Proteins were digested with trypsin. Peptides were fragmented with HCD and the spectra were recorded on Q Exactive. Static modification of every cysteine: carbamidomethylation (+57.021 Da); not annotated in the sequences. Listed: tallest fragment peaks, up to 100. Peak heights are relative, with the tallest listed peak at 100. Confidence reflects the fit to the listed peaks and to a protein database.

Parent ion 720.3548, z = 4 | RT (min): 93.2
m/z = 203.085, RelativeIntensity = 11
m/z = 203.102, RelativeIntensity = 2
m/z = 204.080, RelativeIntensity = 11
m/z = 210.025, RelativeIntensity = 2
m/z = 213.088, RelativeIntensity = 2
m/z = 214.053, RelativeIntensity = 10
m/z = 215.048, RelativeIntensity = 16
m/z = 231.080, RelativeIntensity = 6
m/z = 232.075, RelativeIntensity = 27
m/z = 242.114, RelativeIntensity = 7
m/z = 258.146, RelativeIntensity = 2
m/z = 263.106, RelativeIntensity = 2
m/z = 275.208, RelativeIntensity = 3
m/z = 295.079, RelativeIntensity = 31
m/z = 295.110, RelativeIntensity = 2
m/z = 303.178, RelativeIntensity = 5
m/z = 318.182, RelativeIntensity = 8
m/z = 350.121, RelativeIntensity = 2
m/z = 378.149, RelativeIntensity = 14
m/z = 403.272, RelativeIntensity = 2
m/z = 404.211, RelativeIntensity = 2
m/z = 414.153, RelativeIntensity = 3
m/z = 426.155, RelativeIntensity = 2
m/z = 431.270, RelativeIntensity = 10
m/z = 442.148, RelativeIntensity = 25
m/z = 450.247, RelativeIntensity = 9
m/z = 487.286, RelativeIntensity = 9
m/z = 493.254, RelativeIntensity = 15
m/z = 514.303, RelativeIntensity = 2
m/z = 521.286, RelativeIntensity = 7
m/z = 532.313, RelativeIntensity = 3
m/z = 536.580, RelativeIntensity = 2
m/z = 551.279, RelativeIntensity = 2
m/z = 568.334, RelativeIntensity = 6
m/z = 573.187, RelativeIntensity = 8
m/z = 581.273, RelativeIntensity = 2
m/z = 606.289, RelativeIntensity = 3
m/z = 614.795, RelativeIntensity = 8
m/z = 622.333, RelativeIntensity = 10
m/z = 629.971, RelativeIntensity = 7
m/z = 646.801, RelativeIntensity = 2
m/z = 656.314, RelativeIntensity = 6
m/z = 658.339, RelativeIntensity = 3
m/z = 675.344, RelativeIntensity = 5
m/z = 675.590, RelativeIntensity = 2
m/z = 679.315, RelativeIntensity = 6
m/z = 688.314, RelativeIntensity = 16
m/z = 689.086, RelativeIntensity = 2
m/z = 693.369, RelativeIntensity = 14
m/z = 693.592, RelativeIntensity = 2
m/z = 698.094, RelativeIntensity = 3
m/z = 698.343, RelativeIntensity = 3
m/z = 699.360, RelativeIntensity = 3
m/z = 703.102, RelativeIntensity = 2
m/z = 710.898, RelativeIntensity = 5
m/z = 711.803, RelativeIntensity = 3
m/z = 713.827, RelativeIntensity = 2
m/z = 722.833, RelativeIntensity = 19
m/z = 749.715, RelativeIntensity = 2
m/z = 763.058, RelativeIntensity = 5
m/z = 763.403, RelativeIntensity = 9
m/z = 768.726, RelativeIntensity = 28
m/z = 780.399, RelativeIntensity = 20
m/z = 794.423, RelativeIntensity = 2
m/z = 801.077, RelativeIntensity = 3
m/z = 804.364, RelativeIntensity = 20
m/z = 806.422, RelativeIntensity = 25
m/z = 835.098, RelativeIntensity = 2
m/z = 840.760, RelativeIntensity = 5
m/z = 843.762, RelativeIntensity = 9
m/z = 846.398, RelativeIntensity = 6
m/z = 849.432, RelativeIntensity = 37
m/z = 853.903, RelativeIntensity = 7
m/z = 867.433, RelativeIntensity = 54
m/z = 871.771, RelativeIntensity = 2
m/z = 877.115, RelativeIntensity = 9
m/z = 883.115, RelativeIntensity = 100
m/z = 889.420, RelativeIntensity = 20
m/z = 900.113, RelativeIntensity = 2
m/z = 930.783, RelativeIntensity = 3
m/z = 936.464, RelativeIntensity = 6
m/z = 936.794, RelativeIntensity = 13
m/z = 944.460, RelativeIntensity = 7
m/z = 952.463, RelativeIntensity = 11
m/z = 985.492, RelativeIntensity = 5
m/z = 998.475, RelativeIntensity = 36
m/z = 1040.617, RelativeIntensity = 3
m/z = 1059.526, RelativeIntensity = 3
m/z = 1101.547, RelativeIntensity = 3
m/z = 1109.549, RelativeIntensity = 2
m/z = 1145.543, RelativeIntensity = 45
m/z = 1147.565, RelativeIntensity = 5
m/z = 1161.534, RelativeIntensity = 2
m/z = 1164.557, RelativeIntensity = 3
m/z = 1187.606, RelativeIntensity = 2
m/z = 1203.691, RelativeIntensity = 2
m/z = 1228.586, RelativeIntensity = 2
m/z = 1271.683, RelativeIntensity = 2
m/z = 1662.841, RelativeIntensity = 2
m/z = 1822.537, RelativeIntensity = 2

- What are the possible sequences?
  ACTELGIRTVAVYSEQDTGQMHRQK
Confidence in the match: secure

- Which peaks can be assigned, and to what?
  y3 (431.270), y4 (568.334), y8 (985.492), y8^2 (493.254), y10 (1228.586), y10^2 (614.795), y11^2 (679.315), y12^2 (722.833), y13^2 (804.364), y13^3 (536.580), y14^2 (853.903), y15^2 (889.420), y19^3 (749.715), y20^3 (768.726), y21^3 (806.422), y22^3 (849.432), y23^3 (883.115), y24^3 (936.464), b2 (232.075), b12 (1271.683), y2-NH3 (258.146), y7-NH3 (867.433), y10-NH3^2 (606.289), y12-H2O^2 (713.827), a2 (204.080), y24^3 13C (936.794)
Further peaks fit a co-eluting peptide: M[+15.9949]M[+15.9949]FMSSATAFQR [z=2] - b2 (295.079), y2 (303.178), b3 (442.148), y3 (450.247), y4 (521.286), b4 (573.187), y5 (622.333), y6 (693.369), y7 (780.399), y9 (998.475), y10 (1145.543)